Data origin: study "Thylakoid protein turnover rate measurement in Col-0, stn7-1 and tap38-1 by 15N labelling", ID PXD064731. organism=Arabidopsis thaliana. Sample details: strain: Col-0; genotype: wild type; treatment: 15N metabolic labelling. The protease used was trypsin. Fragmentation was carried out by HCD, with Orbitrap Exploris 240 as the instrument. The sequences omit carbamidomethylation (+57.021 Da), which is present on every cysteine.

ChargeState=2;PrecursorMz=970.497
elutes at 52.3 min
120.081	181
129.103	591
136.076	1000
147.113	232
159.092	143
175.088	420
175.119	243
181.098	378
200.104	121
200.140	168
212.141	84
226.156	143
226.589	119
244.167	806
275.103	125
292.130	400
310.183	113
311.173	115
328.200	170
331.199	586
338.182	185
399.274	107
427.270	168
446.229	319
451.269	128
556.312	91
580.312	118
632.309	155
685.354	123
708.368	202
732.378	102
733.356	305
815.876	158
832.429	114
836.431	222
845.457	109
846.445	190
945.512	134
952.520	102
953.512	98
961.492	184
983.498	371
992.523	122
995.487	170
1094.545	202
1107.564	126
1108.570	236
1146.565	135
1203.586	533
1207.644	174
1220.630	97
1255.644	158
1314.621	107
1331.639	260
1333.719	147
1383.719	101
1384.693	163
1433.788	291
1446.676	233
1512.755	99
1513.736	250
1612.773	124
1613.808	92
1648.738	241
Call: KAQVEEFYVITWN(deam)SPK (prob. 99%)
Calculated mass: 1938.9727 Da
Explained intensity: 55%
Bond coverage: 14 of 15
Precursor neutral mass: 1938.979 Da
Stretches of unproven order: K1-A2
Peak annotations:
120.08,immonium F
129.10,y1-H2O
136.08,immonium Y
147.11,y1
159.09,immonium W
200.10,AQ internal
200.14,b2
226.16,y2-H2O
244.17,y2
311.17,b3-NH3
328.20,b3
331.20,y3
399.27,a4
427.27,b4
446.23,y4
556.31,b5
632.31,y5
685.35,b6
733.36,y6
832.43,b7
846.45,y7
945.51,y8
961.49,precursor-H2O^2
995.49,b8
1094.55,b9
1108.57,y9
1207.64,b10
1255.64,y10
1384.69,y11
1513.74,y12
1612.77,y13